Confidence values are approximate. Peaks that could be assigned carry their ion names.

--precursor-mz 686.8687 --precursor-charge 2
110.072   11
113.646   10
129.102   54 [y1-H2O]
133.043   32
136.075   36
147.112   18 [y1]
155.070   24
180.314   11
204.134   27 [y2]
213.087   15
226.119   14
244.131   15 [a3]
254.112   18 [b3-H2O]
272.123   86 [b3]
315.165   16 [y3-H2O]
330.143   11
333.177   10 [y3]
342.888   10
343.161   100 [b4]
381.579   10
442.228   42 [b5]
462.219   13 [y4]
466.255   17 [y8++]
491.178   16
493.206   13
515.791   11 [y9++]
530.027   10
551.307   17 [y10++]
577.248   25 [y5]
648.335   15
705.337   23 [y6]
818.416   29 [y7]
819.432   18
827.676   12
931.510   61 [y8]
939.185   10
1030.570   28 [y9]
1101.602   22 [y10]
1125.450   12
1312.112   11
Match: (fo)-GSVAVLIKDEEGK
Match confidence: 85%
Not ruled out: n/a
Error: -1.2 ppm
Intensity explained: 68%
Backbone bonds with an ion: 10 of 12
Measured neutral mass: 1371.723 Da
Residues whose order the peaks leave open: G1-V3

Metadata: Digestion protease: trypsin. Instrument: Q Exactive; fragmentation: HCD.